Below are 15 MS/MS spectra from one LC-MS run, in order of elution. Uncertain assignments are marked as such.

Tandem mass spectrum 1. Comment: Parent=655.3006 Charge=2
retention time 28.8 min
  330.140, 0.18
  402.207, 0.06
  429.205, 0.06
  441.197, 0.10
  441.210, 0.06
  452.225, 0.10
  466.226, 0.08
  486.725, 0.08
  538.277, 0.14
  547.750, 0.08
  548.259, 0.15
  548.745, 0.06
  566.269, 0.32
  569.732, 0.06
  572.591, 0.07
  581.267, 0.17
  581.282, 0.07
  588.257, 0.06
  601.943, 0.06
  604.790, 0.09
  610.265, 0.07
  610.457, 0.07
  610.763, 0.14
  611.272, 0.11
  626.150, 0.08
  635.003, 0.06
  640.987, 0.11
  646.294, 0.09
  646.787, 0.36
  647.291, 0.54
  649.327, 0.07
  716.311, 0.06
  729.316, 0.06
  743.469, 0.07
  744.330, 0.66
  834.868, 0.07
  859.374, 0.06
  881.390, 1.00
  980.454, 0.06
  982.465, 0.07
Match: TNNVHYENYR
Probability: 0.99
Other candidates: n/a
Taxon: Homo sapiens | Termini: one end was not made by the enzyme | Stretches of unproven order: T1-N2, N8-R10
What each peak is:
ion	m/z
y3	452.225
y4	581.267
y5	744.330
y6	881.390
y6²⁺	441.197
y7	980.454
y8²⁺	547.750
b3	330.140
b4	429.205
b5	566.269
b5-H2O	548.259
precursor-H2O²⁺	646.294
precursor-NH3²⁺	646.787
precursor-NH3²⁺ 13C	647.291

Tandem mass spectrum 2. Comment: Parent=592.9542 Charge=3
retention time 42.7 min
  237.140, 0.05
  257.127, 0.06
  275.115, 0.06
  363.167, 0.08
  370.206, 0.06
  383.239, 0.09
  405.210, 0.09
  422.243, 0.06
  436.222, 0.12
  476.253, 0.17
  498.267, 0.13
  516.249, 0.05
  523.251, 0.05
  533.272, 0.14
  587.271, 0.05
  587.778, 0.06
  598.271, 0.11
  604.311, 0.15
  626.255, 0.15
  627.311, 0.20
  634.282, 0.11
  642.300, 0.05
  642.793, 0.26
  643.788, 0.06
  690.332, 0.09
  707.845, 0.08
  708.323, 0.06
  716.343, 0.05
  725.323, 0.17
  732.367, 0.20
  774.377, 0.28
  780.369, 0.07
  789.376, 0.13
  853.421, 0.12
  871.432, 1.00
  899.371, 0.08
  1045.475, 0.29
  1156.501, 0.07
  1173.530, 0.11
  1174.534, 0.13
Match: AQYLQQC[Propionamide]PFEDHVK
Probability: 0.99
Other candidates: n/a
Taxon: Homo sapiens | Termini: one end was not made by the enzyme | Stretches of unproven order: A1-Q2, H12-K14
What each peak is:
ion	m/z
y3	383.239
y4	498.267
y5	627.311
y6	774.377
y7	871.432
y7²⁺	436.222
y8	1045.475
y9	1173.530
y9²⁺	587.271
y11²⁺	707.845
y12²⁺	789.376
b3	363.167
b4	476.253
b5	604.311
b6	732.367
y7-H2O	853.421
y9-NH3	1156.501
y10-H2O²⁺	642.300
y10-NH3²⁺	642.793
y12-H2O²⁺	780.369
internal QQ	257.127
internal LQQ	370.206
internal QYLQ	533.272
internal PFEDH	626.255
internal PFEDHV	725.323
y9 13C	1174.534

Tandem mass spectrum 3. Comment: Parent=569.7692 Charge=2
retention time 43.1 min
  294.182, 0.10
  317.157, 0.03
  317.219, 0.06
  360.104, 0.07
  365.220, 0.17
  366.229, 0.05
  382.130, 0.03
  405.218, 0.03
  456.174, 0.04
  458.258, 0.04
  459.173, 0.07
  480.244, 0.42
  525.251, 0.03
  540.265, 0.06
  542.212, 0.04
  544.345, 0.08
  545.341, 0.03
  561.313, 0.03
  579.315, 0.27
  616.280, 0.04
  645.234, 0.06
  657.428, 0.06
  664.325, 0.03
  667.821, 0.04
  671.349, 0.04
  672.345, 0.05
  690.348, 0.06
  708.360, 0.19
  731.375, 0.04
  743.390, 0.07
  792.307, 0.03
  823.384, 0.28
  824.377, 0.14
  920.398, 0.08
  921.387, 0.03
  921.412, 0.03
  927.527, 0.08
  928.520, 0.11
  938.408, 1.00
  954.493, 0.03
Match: SLDDEVN[Deamidated]AFK
Probability: 0.99
Other candidates: n/a
Taxon: Homo sapiens | Stretches of unproven order: S1-L2, F9-K10
What each peak is:
ion	m/z
y2	294.182
y3	365.220
y4	480.244
y5	579.315
y6	708.360
y7	823.384
y8	938.408
y6-H2O	690.348
y8-H2O	920.398
y8-NH3	921.387
b5-H2O	542.212
internal DDE	360.104
internal DDEV	459.173

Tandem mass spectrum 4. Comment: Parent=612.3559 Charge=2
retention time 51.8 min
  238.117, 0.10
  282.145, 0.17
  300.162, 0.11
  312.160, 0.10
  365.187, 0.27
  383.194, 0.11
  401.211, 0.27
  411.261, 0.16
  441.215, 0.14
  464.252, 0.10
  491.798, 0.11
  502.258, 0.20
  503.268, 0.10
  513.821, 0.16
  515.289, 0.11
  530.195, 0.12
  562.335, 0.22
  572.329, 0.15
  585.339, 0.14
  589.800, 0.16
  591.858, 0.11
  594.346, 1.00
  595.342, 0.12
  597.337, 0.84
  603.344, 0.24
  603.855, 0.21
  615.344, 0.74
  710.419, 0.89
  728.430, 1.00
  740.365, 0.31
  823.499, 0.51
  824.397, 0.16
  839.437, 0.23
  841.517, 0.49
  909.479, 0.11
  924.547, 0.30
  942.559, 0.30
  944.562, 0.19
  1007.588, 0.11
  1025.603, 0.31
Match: TPTT[Dehydrated]ILLTPER
Probability: 0.65
Other candidates: TPT[Dehydrated]TILLTPER, 0.25
Taxon: Homo sapiens
What each peak is for the leading candidate:
ion	m/z
y3	401.211
y4	502.258
y5	615.344
y6	728.430
y7	841.517
y8	924.547
y9	1025.603
b4	383.194
b8	823.499
y5-H2O	597.337
y6-H2O	710.419
y9-H2O	1007.588
b3-H2O	282.145
b4-H2O	365.187
precursor-H2O²⁺	603.344
internal TT[Dehydrated]IL	411.261

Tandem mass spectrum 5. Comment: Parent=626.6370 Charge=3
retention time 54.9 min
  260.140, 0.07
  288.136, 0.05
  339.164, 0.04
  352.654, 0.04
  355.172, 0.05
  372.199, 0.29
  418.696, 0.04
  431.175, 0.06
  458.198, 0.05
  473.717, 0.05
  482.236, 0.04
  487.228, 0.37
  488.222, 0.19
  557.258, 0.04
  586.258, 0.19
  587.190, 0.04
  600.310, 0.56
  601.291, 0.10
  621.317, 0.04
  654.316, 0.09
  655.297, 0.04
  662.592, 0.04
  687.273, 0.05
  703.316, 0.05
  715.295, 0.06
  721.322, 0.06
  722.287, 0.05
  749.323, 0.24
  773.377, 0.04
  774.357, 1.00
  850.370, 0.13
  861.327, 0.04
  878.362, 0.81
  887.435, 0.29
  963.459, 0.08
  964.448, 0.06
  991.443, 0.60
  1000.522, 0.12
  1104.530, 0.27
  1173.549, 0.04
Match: ADRDQYELLC[Propionamide]LDNT[Dehydrated]R
Probability: 0.85
Other candidates: n/a
Taxon: Homo sapiens | Stretches of unproven order: A1-D4, N13-R15
What each peak is:
ion	m/z
y3	372.199
y4	487.228
y5	600.310
y6	774.357
y7	887.435
y8	1000.522
b4	458.198
b5	586.258
b6	749.323
b7	878.362
b8	991.443
b9	1104.530
y3-NH3	355.172
b7-NH3	861.327
b7-NH3²⁺	431.175
a6	721.322
a7	850.370
a8	963.459
internal LC[Propionamide]-CO	260.140
internal LC[Propionamide]	288.136

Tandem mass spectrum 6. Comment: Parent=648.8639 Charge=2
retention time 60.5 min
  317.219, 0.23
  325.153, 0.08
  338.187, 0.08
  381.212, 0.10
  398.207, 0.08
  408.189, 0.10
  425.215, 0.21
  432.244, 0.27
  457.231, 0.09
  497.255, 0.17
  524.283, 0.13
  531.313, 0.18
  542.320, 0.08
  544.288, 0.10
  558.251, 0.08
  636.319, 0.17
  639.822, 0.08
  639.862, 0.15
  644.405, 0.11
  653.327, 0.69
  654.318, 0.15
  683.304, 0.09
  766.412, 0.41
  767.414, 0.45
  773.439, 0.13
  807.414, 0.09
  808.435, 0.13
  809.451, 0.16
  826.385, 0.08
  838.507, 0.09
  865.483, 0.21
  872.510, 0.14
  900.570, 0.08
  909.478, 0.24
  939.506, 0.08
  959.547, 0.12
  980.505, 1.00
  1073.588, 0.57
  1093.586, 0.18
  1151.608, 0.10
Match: unknown

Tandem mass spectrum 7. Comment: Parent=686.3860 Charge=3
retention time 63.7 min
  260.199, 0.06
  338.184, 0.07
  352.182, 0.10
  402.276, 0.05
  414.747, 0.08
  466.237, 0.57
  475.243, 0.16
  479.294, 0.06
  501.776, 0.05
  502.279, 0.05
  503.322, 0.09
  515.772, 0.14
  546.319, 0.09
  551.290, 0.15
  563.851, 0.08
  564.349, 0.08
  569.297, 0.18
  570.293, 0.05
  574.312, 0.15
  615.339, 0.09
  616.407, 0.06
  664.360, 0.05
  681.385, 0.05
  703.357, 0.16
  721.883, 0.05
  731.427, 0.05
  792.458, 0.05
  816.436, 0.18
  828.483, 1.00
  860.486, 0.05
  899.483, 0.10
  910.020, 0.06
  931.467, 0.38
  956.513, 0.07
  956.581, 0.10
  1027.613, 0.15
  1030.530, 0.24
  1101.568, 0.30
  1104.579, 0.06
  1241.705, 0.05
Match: not identified

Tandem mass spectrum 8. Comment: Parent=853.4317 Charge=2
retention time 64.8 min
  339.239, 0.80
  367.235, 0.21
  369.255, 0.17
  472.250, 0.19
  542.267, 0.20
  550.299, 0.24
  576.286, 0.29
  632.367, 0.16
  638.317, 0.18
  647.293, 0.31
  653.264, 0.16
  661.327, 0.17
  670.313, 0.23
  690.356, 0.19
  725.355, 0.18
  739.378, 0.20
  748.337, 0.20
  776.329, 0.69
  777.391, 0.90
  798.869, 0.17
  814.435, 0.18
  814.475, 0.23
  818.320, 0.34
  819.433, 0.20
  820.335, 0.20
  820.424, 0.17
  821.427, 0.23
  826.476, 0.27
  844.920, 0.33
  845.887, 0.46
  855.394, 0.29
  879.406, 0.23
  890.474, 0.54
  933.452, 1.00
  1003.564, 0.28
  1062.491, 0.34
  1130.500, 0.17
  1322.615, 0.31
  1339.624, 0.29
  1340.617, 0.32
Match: unknown

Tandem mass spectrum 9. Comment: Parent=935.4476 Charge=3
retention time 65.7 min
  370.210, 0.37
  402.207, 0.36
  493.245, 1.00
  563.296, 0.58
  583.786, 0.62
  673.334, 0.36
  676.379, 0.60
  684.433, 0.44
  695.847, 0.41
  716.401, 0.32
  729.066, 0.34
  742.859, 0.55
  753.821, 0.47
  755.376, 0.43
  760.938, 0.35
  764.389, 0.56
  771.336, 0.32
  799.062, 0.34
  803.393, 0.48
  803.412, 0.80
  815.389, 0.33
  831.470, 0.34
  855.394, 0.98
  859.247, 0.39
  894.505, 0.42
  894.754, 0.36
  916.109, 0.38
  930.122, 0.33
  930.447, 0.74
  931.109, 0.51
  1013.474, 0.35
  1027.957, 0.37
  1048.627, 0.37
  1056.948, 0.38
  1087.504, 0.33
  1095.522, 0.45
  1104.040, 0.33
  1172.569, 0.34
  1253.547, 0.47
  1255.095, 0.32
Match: HTGPGILSM[Oxidation]ANAGPNTN[Ammonia-loss]GSQFFIC[Propionamide]TAK
Probability: 0.20
Other candidates: HTGPGILSM[Oxidation]ANAGPN[Ammonia-loss]TNGSQFFIC[Propionamide]TAK, 0.20
What each peak is for the leading candidate:
ion	m/z
y4	493.245
y10	1172.569
y16²⁺	855.394
y24²⁺	1255.095
b6	563.296
b7	676.379
b11	1095.522
b12²⁺	583.786

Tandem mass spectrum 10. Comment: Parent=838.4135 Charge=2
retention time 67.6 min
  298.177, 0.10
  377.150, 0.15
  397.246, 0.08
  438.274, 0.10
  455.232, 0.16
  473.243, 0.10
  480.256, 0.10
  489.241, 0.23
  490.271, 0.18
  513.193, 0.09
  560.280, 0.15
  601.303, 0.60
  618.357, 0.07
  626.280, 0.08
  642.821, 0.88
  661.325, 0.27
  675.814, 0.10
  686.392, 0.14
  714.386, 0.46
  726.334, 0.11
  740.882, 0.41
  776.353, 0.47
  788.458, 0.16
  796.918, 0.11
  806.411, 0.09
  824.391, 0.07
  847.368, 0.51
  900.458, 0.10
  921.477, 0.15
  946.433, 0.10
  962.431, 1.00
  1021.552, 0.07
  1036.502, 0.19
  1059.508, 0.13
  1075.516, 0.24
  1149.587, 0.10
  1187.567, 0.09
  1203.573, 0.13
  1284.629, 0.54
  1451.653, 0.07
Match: [Formyl]-LVTMQIWDTAGQER
Probability: 0.75
Other candidates: n/a
What each peak is:
ion	m/z
y4	489.241
y5	560.280
y6	661.325
y7	776.353
y8	962.431
y9	1075.516
y10	1203.573
b4	473.243
b5	601.303
b6	714.386
b7	900.458
b10	1187.567
b4-H2O	455.232
a6	686.392

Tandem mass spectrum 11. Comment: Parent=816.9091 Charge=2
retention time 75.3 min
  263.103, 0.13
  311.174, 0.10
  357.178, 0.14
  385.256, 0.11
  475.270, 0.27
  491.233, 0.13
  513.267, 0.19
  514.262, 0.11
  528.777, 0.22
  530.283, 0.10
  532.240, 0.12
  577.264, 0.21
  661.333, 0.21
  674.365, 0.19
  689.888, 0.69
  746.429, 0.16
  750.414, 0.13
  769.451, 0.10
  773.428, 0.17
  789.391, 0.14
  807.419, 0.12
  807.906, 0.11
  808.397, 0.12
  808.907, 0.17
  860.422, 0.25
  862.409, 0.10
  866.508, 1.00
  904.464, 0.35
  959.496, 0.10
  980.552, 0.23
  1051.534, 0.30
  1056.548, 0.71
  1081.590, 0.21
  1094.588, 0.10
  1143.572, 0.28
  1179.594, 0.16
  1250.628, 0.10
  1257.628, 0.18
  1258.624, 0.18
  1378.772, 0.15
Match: N[Deamidated]FINSPVAQADWAAK
Probability: 0.95
Other candidates: n/a
Taxon: Homo sapiens | Stretches of unproven order: N1-F2, A10-D11, W12-K15
What each peak is:
ion	m/z
y4	475.270
y6	661.333
y7	789.391
y8	860.422
y9	959.496
y10	1056.548
y10²⁺	528.777
y11	1143.572
y12	1257.628
b2	263.103
b5	577.264
precursor-H2O²⁺	807.906
precursor-NH3²⁺	808.397
y12 13C	1258.624

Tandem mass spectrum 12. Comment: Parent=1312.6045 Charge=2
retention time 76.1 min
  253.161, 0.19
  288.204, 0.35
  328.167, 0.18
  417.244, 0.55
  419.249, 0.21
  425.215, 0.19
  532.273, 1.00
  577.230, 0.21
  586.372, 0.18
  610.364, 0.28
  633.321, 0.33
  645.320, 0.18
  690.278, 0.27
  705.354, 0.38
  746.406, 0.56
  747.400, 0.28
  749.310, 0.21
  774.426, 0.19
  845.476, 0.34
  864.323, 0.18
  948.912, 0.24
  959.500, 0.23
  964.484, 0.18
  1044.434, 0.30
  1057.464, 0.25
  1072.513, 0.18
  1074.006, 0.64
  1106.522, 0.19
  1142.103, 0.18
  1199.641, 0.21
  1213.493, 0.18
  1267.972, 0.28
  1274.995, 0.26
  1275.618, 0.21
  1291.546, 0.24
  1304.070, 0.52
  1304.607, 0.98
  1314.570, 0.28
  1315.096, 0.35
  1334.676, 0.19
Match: LNEDM[Oxidation]AC[Propionamide]SVAGITSDANVLTN[Deamidated]ELR
Probability: 0.90
Other candidates: n/a
Taxon: Homo sapiens | Stretches of unproven order: L1-A6, S8-N17, L23-R24
What each peak is:
ion	m/z
y2	288.204
y3	417.244
y4	532.273
y5	633.321
y6	746.406
y7	845.476
b6	690.278
b7	864.323
b10-CH4SO	1057.464

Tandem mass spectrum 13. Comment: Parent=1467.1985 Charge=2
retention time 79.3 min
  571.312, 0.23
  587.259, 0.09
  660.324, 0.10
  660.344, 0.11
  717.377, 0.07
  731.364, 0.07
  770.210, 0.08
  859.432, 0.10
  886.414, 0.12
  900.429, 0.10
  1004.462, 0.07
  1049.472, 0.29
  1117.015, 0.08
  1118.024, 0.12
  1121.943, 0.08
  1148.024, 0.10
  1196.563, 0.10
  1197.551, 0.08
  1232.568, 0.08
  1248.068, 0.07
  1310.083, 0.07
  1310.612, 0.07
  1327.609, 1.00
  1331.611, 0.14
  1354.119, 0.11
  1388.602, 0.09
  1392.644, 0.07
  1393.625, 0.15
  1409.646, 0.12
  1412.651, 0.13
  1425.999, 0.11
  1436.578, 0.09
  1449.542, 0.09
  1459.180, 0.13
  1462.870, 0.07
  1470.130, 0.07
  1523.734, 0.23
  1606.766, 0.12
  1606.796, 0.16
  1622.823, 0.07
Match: LLSQEEGEYFNVPVPPEGSEANEELR via the M+1 peak
Probability: 0.80
Other candidates: LLSQEEGEYFN[Deamidated]VPVPPEGSEANEELR, 0.10
Taxon: Homo sapiens
What each peak is for the leading candidate:
ion	m/z
y5	660.324
y6	731.364
y9	1004.462
y12	1327.609
y14	1523.734
y15	1622.823
y20²⁺	1117.015
y23²⁺	1310.083
b5	571.312
b8	886.414
b9	1049.472
b10	1196.563
b11	1310.612
b12	1409.646
b12-NH3	1392.644

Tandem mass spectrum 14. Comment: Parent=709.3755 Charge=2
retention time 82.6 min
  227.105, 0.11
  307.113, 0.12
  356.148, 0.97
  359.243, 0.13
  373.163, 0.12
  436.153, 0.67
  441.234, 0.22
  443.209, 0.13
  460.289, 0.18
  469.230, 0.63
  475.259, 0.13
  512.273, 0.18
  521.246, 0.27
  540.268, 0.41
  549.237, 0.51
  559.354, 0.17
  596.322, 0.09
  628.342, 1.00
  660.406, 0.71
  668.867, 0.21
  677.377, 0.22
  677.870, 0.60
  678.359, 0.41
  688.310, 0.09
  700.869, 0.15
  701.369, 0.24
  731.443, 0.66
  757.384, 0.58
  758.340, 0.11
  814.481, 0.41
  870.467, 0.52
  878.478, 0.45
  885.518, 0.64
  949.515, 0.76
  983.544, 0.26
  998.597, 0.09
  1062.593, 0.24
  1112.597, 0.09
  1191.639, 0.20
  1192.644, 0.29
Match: PEEIAM[Oxidation]ATVTALR
Probability: 0.99
Other candidates: n/a
Taxon: Homo sapiens | Termini: one end was not made by the enzyme | Stretches of unproven order: P1-E2, A11-R13
What each peak is:
ion	m/z
y3	359.243
y4	460.289
y5	559.354
y6	660.406
y7	731.443
y8	878.478
y9	949.515
y9²⁺	475.259
y10	1062.593
y11	1191.639
y11²⁺	596.322
b2	227.105
b3	356.148
b4	469.230
b5	540.268
b7	758.340
y8-CH4SO	814.481
y9-CH4SO	885.518
y10-CH4SO	998.597
a4	441.234
a5	512.273
precursor-CH4SO²⁺	677.377
precursor-NH3²⁺	700.869
precursor-NH3²⁺ 13C	701.369
y11 13C	1192.644

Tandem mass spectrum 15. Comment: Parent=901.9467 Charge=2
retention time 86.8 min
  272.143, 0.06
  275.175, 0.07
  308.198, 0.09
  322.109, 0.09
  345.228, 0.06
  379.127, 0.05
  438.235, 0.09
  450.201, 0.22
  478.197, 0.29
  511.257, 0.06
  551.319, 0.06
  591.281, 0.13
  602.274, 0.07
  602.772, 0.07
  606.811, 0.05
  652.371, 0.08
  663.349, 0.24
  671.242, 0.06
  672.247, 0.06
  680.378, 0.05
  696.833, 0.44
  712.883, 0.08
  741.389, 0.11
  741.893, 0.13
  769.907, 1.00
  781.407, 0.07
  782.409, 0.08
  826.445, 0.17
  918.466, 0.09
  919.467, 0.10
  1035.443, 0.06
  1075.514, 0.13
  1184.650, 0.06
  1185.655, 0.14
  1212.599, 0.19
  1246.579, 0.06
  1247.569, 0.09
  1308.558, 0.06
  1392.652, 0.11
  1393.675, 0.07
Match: C[Trioxidation]IGGVIFFHETLYQK
Probability: 0.90
Other candidates: n/a
Taxon: Homo sapiens | Stretches of unproven order: Q14-K15
What each peak is:
ion	m/z
y2	275.175
y3	438.235
y4	551.319
y5	652.371
y6	781.407
y7	918.466
y9	1212.599
y9²⁺	606.811
y10²⁺	663.349
y11²⁺	712.883
y12²⁺	741.389
y13²⁺	769.907
y14²⁺	826.445
b3	322.109
b4	379.127
b5	478.197
b6	591.281
a5	450.201
y12²⁺ 13C	741.893
y7 13C	919.467

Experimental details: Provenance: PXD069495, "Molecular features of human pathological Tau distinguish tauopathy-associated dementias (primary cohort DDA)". The specimen is from Homo sapiens. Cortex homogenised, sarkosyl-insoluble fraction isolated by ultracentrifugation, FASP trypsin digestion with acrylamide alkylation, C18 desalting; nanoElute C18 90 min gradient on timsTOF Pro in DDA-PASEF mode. Conditions of this sample: material: cerebral cortex; clinical group: chronic traumatic encephalopathy; extract: sarkosyl-insoluble fraction. The digest was prepared with trypsin. The instrument in this experiment was timsTOF Pro.